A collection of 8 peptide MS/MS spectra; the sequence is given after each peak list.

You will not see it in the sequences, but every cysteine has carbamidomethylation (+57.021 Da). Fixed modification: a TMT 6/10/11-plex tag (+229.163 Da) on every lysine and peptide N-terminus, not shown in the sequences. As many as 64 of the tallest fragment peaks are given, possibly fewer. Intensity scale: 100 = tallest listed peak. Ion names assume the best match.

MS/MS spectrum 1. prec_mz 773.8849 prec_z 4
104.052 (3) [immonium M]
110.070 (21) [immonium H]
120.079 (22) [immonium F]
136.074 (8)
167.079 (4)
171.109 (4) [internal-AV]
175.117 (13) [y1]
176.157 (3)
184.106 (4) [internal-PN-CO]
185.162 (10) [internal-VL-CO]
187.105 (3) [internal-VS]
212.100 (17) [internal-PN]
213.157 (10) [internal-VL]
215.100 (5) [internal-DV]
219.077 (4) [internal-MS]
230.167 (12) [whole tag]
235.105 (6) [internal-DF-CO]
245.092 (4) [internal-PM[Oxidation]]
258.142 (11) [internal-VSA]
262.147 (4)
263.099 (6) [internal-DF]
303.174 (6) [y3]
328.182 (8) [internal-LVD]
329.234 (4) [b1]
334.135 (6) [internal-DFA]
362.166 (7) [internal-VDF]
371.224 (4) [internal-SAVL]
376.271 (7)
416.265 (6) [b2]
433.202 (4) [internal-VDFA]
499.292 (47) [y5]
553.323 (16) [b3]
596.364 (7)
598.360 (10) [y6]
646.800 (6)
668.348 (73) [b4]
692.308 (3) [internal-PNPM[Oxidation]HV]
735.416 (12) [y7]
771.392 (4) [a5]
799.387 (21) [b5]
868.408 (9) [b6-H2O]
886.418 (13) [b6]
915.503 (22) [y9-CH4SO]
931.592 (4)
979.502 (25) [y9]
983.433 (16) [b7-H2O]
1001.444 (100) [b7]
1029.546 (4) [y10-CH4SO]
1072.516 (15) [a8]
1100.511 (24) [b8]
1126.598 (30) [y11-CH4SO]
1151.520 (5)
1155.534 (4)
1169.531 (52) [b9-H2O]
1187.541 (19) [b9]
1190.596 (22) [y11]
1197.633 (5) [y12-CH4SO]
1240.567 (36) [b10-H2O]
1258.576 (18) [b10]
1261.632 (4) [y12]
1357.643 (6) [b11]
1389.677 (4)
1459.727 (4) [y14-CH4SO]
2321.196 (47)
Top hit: VSHDMSDVSAVLVDFAPNPM[Oxidation]HVPVGAR
Estimated confidence: firm
Also possible: none close

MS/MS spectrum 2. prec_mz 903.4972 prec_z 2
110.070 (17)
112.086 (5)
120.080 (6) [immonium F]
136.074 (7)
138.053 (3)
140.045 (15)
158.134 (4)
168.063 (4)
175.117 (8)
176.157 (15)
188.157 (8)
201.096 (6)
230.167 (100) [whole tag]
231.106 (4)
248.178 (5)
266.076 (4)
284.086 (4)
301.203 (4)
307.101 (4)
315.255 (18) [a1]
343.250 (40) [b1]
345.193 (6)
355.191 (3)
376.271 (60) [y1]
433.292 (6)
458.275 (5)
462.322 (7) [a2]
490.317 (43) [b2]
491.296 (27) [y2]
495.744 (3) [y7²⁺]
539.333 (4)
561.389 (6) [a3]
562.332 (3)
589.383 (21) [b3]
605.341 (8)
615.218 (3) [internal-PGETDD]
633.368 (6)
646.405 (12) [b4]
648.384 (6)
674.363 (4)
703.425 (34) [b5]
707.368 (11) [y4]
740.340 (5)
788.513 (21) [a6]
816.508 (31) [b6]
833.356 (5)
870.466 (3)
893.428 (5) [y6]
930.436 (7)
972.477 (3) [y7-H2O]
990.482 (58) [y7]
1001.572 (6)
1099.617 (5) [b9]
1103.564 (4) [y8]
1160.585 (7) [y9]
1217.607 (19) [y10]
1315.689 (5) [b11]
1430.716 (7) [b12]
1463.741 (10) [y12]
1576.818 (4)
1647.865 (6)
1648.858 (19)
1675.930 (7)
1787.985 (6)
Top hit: LFVGGLPGETDDK
Estimated confidence: firm
Also possible: none close

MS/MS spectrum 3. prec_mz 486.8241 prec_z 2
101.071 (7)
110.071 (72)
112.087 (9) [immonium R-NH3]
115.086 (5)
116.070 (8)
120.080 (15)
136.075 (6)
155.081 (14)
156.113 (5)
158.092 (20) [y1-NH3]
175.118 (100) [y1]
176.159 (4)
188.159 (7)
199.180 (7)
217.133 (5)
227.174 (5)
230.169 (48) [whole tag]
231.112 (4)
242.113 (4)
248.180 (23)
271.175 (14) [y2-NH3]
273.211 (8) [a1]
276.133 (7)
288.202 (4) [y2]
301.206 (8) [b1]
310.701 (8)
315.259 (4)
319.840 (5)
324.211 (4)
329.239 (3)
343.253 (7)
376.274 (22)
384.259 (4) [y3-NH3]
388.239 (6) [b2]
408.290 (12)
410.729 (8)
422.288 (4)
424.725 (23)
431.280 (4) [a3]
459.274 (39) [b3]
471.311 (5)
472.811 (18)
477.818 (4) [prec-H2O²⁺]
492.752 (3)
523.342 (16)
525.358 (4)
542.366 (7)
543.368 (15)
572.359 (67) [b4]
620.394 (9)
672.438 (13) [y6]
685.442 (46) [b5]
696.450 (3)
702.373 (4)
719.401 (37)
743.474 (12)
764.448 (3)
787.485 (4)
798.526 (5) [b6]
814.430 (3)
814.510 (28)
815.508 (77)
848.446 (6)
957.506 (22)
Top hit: ASAILLR
Estimated confidence: firm
Also possible: none close

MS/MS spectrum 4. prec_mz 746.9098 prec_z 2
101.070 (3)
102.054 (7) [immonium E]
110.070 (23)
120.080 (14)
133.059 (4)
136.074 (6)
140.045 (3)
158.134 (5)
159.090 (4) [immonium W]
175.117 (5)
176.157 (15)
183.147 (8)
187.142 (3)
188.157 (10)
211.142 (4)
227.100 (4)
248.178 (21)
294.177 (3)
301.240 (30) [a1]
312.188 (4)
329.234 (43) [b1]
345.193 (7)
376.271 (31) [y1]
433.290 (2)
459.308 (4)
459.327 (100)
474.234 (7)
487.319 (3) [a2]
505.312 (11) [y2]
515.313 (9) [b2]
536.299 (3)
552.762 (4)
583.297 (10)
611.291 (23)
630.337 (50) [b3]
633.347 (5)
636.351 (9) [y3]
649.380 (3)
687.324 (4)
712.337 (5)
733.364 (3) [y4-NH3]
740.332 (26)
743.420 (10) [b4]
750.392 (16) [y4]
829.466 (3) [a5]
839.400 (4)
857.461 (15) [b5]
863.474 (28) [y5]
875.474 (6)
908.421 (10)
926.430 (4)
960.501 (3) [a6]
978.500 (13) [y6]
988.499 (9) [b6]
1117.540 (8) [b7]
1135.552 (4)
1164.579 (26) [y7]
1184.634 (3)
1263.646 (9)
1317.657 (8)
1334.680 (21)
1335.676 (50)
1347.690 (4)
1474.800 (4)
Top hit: VWDLNMEK
Estimated confidence: firm
Also possible: none close

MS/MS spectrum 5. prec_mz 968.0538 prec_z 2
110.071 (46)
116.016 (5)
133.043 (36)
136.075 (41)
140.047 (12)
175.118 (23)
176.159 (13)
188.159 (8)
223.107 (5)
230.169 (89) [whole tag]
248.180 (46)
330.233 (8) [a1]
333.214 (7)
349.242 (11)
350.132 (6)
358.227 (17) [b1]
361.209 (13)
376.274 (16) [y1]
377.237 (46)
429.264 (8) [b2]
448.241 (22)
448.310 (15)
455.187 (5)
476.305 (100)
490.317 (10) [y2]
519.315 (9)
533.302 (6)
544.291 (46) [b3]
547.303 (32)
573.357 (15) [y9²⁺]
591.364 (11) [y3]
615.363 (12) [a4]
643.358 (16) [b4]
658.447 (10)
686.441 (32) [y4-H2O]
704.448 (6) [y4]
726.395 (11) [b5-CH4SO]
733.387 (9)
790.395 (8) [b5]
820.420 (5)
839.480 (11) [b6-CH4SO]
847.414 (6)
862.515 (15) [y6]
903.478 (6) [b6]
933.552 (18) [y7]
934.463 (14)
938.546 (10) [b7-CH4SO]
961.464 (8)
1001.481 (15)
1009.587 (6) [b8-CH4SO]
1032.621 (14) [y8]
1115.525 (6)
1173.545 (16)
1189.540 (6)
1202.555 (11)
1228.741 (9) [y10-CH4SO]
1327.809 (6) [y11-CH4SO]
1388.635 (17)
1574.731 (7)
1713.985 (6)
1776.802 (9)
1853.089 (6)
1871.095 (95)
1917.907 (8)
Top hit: QADVM[Oxidation]IVAGTLTNK
Estimated confidence: firm
Also possible: none close

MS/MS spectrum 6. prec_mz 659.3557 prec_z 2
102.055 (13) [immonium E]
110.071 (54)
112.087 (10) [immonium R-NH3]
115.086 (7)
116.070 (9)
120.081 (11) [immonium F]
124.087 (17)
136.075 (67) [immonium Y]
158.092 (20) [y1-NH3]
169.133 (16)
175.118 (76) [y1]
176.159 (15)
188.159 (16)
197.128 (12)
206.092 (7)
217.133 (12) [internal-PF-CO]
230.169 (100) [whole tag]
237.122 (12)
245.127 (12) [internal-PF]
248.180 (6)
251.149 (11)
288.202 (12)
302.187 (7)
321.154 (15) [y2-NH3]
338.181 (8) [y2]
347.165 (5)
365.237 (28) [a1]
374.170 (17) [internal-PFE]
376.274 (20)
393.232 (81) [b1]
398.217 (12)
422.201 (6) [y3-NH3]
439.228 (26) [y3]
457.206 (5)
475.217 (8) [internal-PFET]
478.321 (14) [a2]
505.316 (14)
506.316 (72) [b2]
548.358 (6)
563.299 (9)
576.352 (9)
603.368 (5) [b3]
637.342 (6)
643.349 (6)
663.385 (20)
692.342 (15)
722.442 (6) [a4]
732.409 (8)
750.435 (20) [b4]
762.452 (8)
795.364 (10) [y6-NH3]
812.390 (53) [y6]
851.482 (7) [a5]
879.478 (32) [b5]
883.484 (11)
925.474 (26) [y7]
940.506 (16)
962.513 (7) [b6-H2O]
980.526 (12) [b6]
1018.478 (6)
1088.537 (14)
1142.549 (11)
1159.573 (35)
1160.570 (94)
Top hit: YLPFETYR
Estimated confidence: firm
Also possible: none close

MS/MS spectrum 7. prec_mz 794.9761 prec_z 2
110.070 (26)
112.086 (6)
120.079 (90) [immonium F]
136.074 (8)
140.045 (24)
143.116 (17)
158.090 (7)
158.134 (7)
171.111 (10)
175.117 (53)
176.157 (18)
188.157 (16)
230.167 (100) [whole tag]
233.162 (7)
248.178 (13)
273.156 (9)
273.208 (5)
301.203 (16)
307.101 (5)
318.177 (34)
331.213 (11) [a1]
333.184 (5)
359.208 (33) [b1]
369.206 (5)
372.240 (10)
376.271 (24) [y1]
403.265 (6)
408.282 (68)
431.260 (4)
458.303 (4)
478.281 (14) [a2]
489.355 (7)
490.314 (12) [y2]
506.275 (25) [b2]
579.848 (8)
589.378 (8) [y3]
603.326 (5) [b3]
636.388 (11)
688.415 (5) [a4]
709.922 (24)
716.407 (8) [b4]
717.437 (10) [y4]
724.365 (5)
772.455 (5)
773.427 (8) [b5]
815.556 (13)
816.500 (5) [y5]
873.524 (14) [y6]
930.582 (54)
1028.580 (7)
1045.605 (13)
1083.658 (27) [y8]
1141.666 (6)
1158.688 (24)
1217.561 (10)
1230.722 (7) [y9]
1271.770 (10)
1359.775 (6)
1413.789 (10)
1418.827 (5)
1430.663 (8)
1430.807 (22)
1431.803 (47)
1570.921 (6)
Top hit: EFPIGVQVNK
Estimated confidence: firm
Also possible: none close

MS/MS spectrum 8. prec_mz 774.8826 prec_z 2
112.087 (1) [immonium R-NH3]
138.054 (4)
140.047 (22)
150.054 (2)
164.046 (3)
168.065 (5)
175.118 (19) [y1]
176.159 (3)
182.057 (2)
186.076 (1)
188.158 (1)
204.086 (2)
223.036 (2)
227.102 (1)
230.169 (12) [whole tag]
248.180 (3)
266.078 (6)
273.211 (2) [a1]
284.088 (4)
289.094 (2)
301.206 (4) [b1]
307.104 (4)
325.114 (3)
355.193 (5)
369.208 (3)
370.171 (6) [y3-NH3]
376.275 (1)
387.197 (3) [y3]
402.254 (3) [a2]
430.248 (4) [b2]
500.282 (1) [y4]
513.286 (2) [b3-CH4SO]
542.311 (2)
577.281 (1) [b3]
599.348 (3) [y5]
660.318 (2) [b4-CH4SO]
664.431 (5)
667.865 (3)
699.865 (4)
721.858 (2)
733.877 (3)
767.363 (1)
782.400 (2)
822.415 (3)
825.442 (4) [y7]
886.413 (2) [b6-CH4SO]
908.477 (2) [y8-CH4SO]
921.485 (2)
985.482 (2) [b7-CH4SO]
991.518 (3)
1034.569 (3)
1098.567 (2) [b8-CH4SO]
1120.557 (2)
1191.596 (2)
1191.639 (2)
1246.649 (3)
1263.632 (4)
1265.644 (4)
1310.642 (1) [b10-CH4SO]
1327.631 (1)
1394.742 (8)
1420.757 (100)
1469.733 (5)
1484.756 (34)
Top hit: AEM[Oxidation]M[Oxidation]PEVLPDR
Estimated confidence: good
Also possible: none close

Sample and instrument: The analysed material came from Nematostella vectensis. Enzyme: trypsin. The mass spectrometer was Q Exactive.